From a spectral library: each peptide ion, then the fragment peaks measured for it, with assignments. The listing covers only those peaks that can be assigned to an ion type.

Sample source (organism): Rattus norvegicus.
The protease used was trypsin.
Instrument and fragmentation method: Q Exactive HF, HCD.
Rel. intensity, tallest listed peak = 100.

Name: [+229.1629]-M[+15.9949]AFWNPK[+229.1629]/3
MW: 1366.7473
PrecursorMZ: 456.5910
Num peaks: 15
120.081 51 imm. F
159.092 50 imm. W
230.171 33 intact tag
237.168 24 y2++
376.276 47 y1+
384.245 7 b2-CH4SO+
420.248 4 a2+
448.244 29 b2+
473.329 100 y2+
531.314 17 b3-CH4SO+
567.315 7 a3+
587.372 5 y3+
595.311 32 b3+
781.390 5 b4+
831.434 5 b5-CH4SO+
Conf.: 0.99

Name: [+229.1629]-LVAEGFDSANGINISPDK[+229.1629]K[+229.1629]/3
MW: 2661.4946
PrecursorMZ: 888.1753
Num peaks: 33
120.081 23 imm. F
230.170 100 intact tag
315.259 17 a1+
343.254 57 b1+
367.270 94 y2++
376.276 80 y1+
442.324 55 b2+
473.313 39 y4++
513.363 26 b3+
516.827 50 y5++
573.371 16 y6++
630.392 35 y7++
642.404 45 b4+
699.429 18 b5+
715.446 21 y9++
733.545 27 y2+
772.470 15 y10++
846.502 20 b6+
851.501 42 y12++
882.185 37 p-H2O+++
882.507 97 p-NH3+++
945.618 78 y4+
961.523 51 b7+
1011.061 17 y15++
1032.648 88 y5+
1048.554 17 b8+
1111.115 21 y17++
1119.597 26 b9+
1160.643 19 y18++
1233.635 15 b10+
1259.776 38 y7+
1290.661 31 b11+
1403.739 15 b12+
Conf.: 0.99

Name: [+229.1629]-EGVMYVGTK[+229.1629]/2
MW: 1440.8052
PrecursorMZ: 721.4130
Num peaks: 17
136.076 8 imm. Y
230.171 100 intact tag
331.218 10 a1+
359.213 24 b1+
376.276 54 y1+
416.236 9 b2+
487.308 10 a3+
515.303 16 b3+
534.346 24 y3+
633.418 10 y4+
646.350 15 b4+
796.476 18 y5+
809.412 12 b5+
908.473 12 b6+
927.520 11 y6+
1066.535 6 b8+
1083.603 14 y8+
Conf.: 0.99

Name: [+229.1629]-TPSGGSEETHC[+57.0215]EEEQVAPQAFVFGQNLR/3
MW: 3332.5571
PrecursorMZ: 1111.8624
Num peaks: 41
110.072 12 imm. H
175.119 6 y1+
226.119 3 internal PQ
230.171 8 intact tag
297.157 3 internal APQ
303.224 4 a1+
331.218 24 b1+
402.246 4 y3+
587.326 12 y5+
606.791 8 b10++
638.849 5 y11++
686.803 14 b11++
734.396 20 y6+
751.326 21 b12++
815.849 31 b13++
833.466 12 y7+
845.425 5 b7+
871.371 3 b14-H2O++
880.369 42 b14++
935.393 9 b15-H2O++
944.400 80 b15++
974.464 13 b8+
984.926 7 b16-H2O++
993.933 50 b16++
1020.436 4 b17-H2O++
1020.939 7 b17-NH3++
1029.451 45 b17++
1051.572 13 y9+
1057.507 4 b9-H2O+
1075.513 15 b9+
1106.193 8 p-NH3+++
1179.634 4 y10+
1212.571 11 b10+
1251.053 3 b21++
1259.654 3 y11-NH3+
1276.682 100 y11+
1347.719 52 y12+
1446.795 14 y13+
1574.857 7 y14+
1703.874 4 y15+
2057.902 3 b17+
Conf.: 0.99

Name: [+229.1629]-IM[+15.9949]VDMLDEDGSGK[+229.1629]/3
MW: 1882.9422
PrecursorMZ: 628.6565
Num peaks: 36
102.056 18 imm. E
104.054 21 imm. M
145.061 8 internal GS
201.123 5 internal LD-CO
215.102 6 internal VD
217.082 16 internal DE-CO
227.065 7 internal DE-H2O
229.118 16 internal LD
230.170 30 intact tag
245.077 32 internal DE
247.074 6 internal DM
280.173 6 y4-H2O++
315.258 6 a1+
343.253 12 b1+
360.102 9 internal DED
360.157 8 internal DML
376.276 39 y1+
433.298 100 y2+
490.288 22 b2+
520.330 39 y3+
559.340 11 y4-H2O+
577.352 69 y4+
589.355 11 b3+
640.386 23 b4-CH4SO+
674.365 14 y5-H2O+
692.379 44 y5+
704.388 80 b4+
771.426 15 b5-CH4SO+
803.409 12 y6-H2O+
821.427 11 y6+
835.426 79 b5+
918.442 10 y7-H2O+
936.441 13 y7+
948.508 23 b6+
999.536 13 b7-CH4SO+
1063.535 19 b7+
Conf.: 0.99